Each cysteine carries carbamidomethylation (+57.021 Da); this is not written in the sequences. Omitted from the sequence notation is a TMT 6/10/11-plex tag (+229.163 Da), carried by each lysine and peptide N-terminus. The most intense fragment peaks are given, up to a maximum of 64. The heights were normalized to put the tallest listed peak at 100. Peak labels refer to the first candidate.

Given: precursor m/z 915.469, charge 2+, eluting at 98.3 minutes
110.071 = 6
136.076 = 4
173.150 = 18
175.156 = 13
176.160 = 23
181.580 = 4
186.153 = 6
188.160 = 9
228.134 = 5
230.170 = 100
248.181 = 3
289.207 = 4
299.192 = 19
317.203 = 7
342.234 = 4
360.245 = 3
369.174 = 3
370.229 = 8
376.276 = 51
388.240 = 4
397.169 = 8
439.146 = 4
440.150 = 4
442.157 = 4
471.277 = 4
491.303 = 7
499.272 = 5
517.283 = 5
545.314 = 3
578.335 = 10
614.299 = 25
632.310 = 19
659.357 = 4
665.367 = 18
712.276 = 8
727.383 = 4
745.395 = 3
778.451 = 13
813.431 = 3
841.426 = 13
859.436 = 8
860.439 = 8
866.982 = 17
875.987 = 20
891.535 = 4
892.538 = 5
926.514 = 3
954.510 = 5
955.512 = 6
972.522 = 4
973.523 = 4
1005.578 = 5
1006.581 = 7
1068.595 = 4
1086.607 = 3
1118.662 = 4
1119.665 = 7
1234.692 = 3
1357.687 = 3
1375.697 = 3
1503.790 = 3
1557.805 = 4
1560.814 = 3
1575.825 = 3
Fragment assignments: intact tag at 230.170; y1 at 376.276; b4-H3PO4 at 614.299; y4 at 665.367; y5 at 778.451; b6-H3PO4 at 841.426; y3 at 578.335; b2-H3PO4 at 370.229; b1 at 397.169; b4 at 712.276; y2 at 491.303; b7-H3PO4 isotope at 955.512; b7-H3PO4 at 954.510; b3-H3PO4 at 499.272; y7 at 1005.578; b5-H3PO4 at 727.383; y6 at 891.535; y8 at 1118.662; a1 at 369.174
Likeliest peptide: S(ph)AEDINILSSDK - 99%
Explained intensity: 50% | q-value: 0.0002 | Protein match: Nucleotidyltransferase, putative (PF3D7_1332400, A0A5K1K8X2) | Neutral mass: 1828.923 Da

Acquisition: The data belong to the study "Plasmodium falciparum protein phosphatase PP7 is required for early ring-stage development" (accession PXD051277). Taxonomy: Plasmodium falciparum 3D7. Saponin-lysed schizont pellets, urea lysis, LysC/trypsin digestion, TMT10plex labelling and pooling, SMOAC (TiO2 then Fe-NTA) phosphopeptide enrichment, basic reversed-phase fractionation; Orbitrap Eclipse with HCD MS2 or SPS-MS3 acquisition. Recorded for this sample: strain: 3D7 DiCre PP7-HA:loxP; material: schizonts (saponin-lysed parasite pellet); medium: RPMI 1640 with Albumax II in human erythrocytes; extract: SMOAC phosphopeptide enrichment, basic reversed-phase fractionation; tmt channels: vehicle (DMSO) vs rapamycin-induced PP7 disruption, 5 each; fraction: fraction 4. Digested with trypsin. The fragmentation method was HCD, and the measurements were made on Orbitrap Eclipse.